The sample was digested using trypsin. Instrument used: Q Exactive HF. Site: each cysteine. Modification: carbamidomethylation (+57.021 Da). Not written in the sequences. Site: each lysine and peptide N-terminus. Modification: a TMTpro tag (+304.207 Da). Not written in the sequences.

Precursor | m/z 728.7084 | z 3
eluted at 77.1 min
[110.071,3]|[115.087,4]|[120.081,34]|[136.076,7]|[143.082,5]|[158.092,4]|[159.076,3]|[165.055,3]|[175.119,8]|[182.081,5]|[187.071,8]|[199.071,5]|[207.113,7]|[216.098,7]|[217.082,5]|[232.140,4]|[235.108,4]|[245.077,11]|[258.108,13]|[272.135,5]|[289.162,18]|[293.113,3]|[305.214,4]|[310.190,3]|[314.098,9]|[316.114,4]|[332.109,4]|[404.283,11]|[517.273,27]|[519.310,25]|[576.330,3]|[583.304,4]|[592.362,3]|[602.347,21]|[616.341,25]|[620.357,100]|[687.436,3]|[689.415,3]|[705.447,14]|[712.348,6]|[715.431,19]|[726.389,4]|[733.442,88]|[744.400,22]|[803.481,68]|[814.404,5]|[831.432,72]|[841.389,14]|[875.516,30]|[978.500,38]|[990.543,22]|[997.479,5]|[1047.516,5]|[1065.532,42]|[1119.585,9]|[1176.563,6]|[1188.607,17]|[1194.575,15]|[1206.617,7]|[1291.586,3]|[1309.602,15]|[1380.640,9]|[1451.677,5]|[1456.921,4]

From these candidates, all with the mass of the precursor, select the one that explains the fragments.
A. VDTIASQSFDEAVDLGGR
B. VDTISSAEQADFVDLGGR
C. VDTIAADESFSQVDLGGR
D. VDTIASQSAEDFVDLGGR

Best fit: C
The counts of b and y ions that match are 11 for A, 10 for B, 21 for C and 11 for D.

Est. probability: 99%
Peak annotations: 115.087 -> int AA-CO, 120.081 -> immonium F, 143.082 -> int AA, 158.092 -> y1-NH3, 159.076 -> int AD-CO, 175.119 -> y1, 187.071 -> int AD, 199.071 -> int DT-H2O, 207.113 -> int SF-CO, 216.098 -> int SQ, 217.082 -> int DT, 232.140 -> y2, 235.108 -> int SF, 245.077 -> int DE, 258.108 -> int AAD, 272.135 -> y3-NH3, 289.162 -> y3, 305.214 -> tag ion, 314.098 -> int DES-H2O, 316.114 -> int ADE, 332.109 -> int DES, 404.283 -> b1, 517.273 -> y5, 519.310 -> b2, 592.362 -> a3, 602.347 -> b3-H2O, 616.341 -> y6, 620.357 -> b3, 705.447 -> a4, 715.431 -> b4-H2O, 726.389 -> y7-H2O, 733.442 -> b4, 744.400 -> y7, 814.404 -> y8-NH3, 831.432 -> y8, 875.516 -> b6, 978.500 -> y9, 990.543 -> b7, 1047.516 -> y10-H2O, 1065.532 -> y10, 1119.585 -> b8, 1176.563 -> y11-H2O, 1188.607 -> b9-H2O, 1194.575 -> y11, 1206.617 -> b9, 1291.586 -> y12-H2O, 1309.602 -> y12, 1380.640 -> y13, 1451.677 -> y14